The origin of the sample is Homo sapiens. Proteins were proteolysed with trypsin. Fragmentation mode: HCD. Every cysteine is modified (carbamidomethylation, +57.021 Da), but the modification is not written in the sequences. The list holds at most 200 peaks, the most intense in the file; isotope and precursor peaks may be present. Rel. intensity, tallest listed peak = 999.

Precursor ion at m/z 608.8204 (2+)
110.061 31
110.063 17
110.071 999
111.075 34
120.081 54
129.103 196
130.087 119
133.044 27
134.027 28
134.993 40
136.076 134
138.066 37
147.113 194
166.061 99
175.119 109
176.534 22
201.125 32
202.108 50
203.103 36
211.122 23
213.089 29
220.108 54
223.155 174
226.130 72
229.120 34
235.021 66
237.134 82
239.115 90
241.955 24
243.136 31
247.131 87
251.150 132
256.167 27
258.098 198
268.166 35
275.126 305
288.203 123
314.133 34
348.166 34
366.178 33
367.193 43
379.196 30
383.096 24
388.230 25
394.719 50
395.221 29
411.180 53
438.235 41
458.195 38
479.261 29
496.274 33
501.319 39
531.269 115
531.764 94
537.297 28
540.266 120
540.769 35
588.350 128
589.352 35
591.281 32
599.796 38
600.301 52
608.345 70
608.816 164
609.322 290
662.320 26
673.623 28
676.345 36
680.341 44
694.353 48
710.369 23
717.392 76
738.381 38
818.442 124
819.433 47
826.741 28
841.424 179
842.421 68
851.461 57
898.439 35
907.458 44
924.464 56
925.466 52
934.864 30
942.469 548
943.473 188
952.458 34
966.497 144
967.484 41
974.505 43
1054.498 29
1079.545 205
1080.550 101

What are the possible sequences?
HLDLSNVAGYK
P(correct): 99%
Also possible: n/a

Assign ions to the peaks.
y1	147.113
y3	367.193
y4	438.235
y5	537.297
y7	738.381
y8	851.461
y9	966.497
b2	251.150
b3	366.178
b4	479.261
b6	680.341
b9	907.458
y1-H2O	129.103
y1-NH3	130.087
b3-H2O	348.166
b6-H2O	662.320
a2	223.155
parent-NH3++	600.301
parent++	608.816
imm. H	110.071
imm. Y	136.076
imm. H isotope	111.075

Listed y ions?
y1, y3, y4, y5, y7, y8 and y9.

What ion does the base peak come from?
The peak at m/z 110.071 comes from imm. H, that is, the immonium ion of histidine.

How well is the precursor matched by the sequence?
Against the calculated m/z of 608.8197, the error is +1.2 ppm.

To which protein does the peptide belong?
Protein kinase C and casein kinase substrate in neurons protein 2 (PACSIN2, Q9UNF0), residues 254 to 264.